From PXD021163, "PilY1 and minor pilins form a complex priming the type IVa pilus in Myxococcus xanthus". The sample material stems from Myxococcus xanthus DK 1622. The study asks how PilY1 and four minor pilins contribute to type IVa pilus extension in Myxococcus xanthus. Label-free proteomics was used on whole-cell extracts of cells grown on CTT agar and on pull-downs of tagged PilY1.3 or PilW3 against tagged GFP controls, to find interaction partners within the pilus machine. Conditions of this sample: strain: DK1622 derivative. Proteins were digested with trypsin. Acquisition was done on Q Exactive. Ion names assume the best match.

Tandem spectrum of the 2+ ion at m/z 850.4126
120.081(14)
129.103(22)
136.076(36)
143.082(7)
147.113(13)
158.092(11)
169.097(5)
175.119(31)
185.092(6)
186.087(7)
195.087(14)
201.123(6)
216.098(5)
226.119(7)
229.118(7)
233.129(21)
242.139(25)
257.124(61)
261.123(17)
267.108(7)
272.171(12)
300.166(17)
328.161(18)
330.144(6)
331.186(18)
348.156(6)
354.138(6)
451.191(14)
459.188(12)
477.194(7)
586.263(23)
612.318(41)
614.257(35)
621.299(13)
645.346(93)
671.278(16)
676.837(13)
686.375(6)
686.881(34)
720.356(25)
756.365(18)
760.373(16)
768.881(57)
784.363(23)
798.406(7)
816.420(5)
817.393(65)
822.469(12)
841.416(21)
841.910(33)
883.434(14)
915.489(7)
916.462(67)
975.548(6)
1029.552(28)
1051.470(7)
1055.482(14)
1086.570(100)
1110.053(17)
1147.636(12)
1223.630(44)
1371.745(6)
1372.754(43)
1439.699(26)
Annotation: y1 +R (175.12), y5 (645.35), y6 +D (760.37), y7 +G (817.39), y8 +V (916.46), y9 +I (1029.55), y10 +G (1086.57), y11 +H (1223.63), y11²⁺ (612.32), y12²⁺ +E (676.84), y13 +S (1439.70), y13²⁺ (720.36), y14²⁺ +P (768.88), b2 +YP (261.12), b3 +S (348.16), b4 +E (477.19), b5 +H (614.26), b6 +G (671.28), b7 +I (784.36), b8 +V (883.43), b10 +GD (1055.48), y1-NH3 (158.09), b3-H2O (330.14), b4-H2O (459.19), a2 (233.13), a5 (586.26), a7 (756.37), parent-H2O²⁺ (841.42), internal PS (185.09), internal HG (195.09), internal EH (267.11), internal PSEH (451.19), internal PSEHGI (621.30), immonium Y (136.08)
ID: YPSEHGIVGDGWLNR
P(correct): 0.99
Modifications: none
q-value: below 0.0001
From protein: Type I phosphodiesterase/nucleotide pyrophosphatase family protein (MXAN_4303, Q1D4E5)
Protein positions: 56-70
Precursor neutral mass: 1698.811 Da
Residues the ladder does not order: G11-N14